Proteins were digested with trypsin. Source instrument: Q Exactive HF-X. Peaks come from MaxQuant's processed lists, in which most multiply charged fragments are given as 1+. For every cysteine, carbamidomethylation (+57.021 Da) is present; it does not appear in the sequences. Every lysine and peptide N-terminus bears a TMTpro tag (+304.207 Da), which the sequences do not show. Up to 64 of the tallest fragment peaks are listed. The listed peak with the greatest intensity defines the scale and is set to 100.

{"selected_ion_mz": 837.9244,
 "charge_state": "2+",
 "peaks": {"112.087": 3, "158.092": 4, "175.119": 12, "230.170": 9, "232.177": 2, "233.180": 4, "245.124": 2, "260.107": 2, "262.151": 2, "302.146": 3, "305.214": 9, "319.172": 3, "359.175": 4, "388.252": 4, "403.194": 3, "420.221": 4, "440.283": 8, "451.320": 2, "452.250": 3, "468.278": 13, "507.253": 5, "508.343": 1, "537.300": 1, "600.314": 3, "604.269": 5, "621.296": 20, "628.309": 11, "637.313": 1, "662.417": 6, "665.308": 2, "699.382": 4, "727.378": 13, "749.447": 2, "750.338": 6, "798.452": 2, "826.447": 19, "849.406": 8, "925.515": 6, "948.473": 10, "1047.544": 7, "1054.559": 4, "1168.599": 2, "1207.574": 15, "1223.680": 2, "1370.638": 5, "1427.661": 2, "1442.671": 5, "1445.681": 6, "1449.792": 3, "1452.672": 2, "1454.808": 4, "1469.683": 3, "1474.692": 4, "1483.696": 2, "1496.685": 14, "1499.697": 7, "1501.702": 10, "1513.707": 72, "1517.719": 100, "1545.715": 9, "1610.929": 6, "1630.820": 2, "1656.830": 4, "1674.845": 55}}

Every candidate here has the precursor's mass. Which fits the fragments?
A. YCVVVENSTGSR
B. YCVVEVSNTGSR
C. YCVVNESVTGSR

A fits best. b and y ions matched in the spectrum: 18 for A, 14 for B and 12 for C.

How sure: almost certain, 99%
Peak assignments: [(112.087, "Imm-R-NH3"), (158.092, "y1-NH3"), (175.119, "y1"), (245.124, "y2-NH3"), (262.151, "y2"), (302.146, "y3-NH3"), (305.214, "intact tag"), (319.172, "y3"), (359.175, "CVV internal"), (403.194, "y4-NH3"), (420.221, "y4"), (440.283, "a1"), (468.278, "b1"), (507.253, "y5"), (600.314, "a2"), (604.269, "y6-NH3"), (621.296, "y6"), (628.309, "b2"), (699.382, "a3"), (727.378, "b3"), (750.338, "y7"), (798.452, "a4"), (826.447, "b4"), (849.406, "y8"), (925.515, "b5"), (948.473, "y9"), (1047.544, "y10"), (1054.559, "b6"), (1168.599, "b7"), (1207.574, "y11"), (1483.696, "b11-NH3"), (1674.845, "precursor")]